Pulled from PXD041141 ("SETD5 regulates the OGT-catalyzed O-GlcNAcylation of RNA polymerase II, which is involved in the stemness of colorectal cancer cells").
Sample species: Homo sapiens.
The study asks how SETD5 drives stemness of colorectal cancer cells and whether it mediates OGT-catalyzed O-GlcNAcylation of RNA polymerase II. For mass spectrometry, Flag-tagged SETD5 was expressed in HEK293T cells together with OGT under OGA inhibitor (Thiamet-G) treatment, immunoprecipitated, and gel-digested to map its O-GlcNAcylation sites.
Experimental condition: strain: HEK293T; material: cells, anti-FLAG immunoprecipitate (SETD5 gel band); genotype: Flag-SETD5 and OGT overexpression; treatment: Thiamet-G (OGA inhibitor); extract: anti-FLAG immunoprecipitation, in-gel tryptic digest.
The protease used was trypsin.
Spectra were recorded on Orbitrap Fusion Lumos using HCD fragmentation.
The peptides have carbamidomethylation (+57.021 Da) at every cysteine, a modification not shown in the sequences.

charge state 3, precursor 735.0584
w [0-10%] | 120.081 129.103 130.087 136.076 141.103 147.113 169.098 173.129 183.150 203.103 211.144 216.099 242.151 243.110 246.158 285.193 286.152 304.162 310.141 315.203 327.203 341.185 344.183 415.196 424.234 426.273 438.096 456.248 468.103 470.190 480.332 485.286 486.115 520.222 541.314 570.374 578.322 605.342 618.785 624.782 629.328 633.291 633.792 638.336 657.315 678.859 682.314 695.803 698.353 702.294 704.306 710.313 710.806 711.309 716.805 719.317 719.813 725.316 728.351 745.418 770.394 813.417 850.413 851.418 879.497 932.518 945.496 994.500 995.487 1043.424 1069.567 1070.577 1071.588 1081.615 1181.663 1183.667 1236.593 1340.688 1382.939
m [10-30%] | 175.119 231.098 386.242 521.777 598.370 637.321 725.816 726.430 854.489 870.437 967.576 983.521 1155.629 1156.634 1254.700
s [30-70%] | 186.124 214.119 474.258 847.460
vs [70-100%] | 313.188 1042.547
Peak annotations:
| m/z | ion |
|---|---|
| 129.103 | y1-H2O |
| 130.087 | y1-NH3 |
| 136.076 | Y immonium |
| 147.113 | y1 |
| 424.234 | y7 2+ |
| 456.248 | y4-H2O |
| 474.258 | y4 |
| 485.286 | b4 |
| 541.314 | b9 2+ |
| 570.374 | a5 |
| 598.370 | b5 |
| 605.342 | b10 2+ |
| 637.321 | y5 |
| 678.859 | b11 2+ |
| 726.430 | b6 |
| 847.460 | y7 |
| 854.489 | b7 |
| 967.576 | b8 |
| 994.500 | y8 |
| 1081.615 | b9 |
| 1236.593 | y10 |
Best candidate: RISQIQQLNQM(ox)PLYPTEK
Confidence in the match: 99%
Elemental formula: C96H159N27O30S
Theoretical neutral mass: 2202.1467 Da
Mass error: +3.0 ppm
Matched intensity: 21%
Protein's organism: Homo sapiens